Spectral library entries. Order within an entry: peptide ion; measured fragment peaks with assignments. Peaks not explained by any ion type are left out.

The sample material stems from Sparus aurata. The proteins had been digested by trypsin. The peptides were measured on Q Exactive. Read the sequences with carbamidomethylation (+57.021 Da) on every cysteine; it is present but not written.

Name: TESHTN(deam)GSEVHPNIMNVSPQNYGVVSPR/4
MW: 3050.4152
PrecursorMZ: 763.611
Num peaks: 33
212.102 14 internal-PN
217.080 12 internal-ES
226.117 42 internal-PQ
272.170 16 y(2)
325.185 12 internal-PNI
340.160 17 internal-PQN
359.202 19 y(3)
455.187 12 b(4)
458.269 41 y(4)
550.279 21 y(10)-NH3²⁺
556.234 17 b(5)
558.791 30 y(10)²⁺
614.359 100 y(6)
752.833 35 b(14)²⁺
777.419 36 y(7)
818.347 24 b(15)²⁺
866.372 11 b(16)-H2O²⁺
866.869 15 b(16)-NH3²⁺
875.372 38 b(16)²⁺
875.874 65 b(16)²⁺ isotope
891.462 60 y(8)
915.903 12 b(17)-H2O²⁺
924.911 16 b(17)²⁺
925.415 32 b(17)²⁺ isotope
959.418 30 b(18)-H2O²⁺
968.421 27 b(18)²⁺
968.923 41 b(18)²⁺ isotope
1002.500 14 y(9)-NH3
1019.524 11 y(9)
1043.424 20 b(10)
1099.545 20 y(10)-NH3
1116.569 60 y(10)
1180.473 22 b(11)
Chance of being right: 0.90